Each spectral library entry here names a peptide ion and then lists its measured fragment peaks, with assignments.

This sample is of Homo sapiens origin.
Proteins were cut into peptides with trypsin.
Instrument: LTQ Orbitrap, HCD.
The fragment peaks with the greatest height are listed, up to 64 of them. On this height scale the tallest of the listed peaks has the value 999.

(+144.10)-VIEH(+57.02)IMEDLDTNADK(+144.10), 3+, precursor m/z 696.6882
101.087 38
103.054 66
110.071 100 immonium H
120.081 130
122.071 59
130.065 53
132.081 73
136.075 44
140.081 25
141.102 22
143.118 60
145.109 222 whole tag
150.066 34
159.091 29
163.119 38
167.093 999
175.118 34
216.182 68 a1
228.182 35
230.198 24
244.177 140 b1
246.193 51
274.187 25 y1-NH3
278.125 30
291.214 676 y1
306.120 28 int(EH(+57.02)-H2O)
317.693 34
318.700 31
324.130 38 int(EH(+57.02))
326.698 146
331.689 23 b4-H2O++
340.696 420 b4++
348.237 24
357.261 69 b2
376.117 23 int(MED)
383.239 31
383.743 34
397.238 80 b5++
402.246 27
404.301 78
406.242 142 y2
430.241 77
458.309 40 a3
462.756 24 b6++
475.336 30
477.279 150 y3
486.303 304 b3
501.278 53
527.278 49 b7++
574.294 30 y4-NH3
584.793 185 b8++
591.322 111 y4
652.389 28 a4
662.326 35
680.385 57 b4
691.016 34 prec-NH3+++
691.350 51 prec-NH3+++ isotope
692.369 146 y5
698.354 25
698.848 59 b10++
699.350 103
790.377 23 y6-NH3
793.468 42 b5
807.393 57 y6
Posterior probability: 90%

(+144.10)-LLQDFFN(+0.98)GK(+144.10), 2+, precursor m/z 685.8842
101.088 27
103.054 30
110.071 12
120.081 89 immonium F
130.065 15
132.080 16
136.075 18
145.108 116 whole tag
145.113 42
167.081 27
167.092 18
183.112 13
199.107 13
204.133 16
227.103 26
230.198 18 a1
246.193 14
258.194 34 b1
291.215 156 y1
301.199 16
330.227 17 y2-H2O
347.235 15
348.237 999 y2
361.025 14
370.256 15
371.277 17 b2
378.246 33
379.261 22
388.267 55
388.303 27
390.282 13
404.298 13
427.787 75
430.240 22
438.282 15
445.253 32 y3-H2O
446.237 21 y3-NH3
457.138 13
463.264 252 y3
467.309 31
471.342 23 a3
489.276 12
499.337 97 b3
507.289 13
530.304 21
535.273 16
553.286 12
559.355 16
597.339 12 b4-NH3
610.332 92 y4
614.364 244 b4
629.370 28
676.874 16 prec-H2O++
677.872 18
688.397 14
713.505 15
733.433 22 a5
742.454 18
757.400 79 y5
761.430 44 b5
854.570 24
872.428 27 y6
1002.577 35
1023.525 22 b7
Posterior probability: 99%

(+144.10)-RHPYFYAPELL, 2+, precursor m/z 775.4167
101.087 108
103.054 196
110.071 375 immonium H
119.049 85
120.081 492 immonium F
130.065 130
132.081 155
136.076 413 immonium Y
137.090 61
138.066 109
141.102 115
145.108 164 whole tag
163.119 133
167.093 142
169.097 123
173.531 72
175.118 97
197.128 68
198.107 194
199.108 631
217.108 81
227.102 999
233.128 263
235.119 109
259.188 67
261.123 115
285.215 64
291.214 420
298.140 70 int(APE)
301.209 101 b1
335.698 602
340.186 407 int(PEL)
349.696 563
380.171 127
388.268 153
402.248 93
405.259 85
408.193 77 int(PYF)
409.232 460
410.274 82 a2
421.243 74 b2-NH3
423.229 442 b5++
438.266 198 b2
453.271 158 y4-H2O
471.279 270 y4
476.298 79
477.295 164
490.763 468
504.761 399 b6++
540.279 278 b7++
639.335 133
649.383 79
653.326 436 b9++
662.323 237
670.389 133 a4
681.359 66 b4-NH3
698.384 369 b4
709.875 71 b10++
817.460 100 a5
845.452 295 b5
980.529 65
1008.524 96 b6
1051.566 102
1079.555 158 b7
Posterior probability: 99%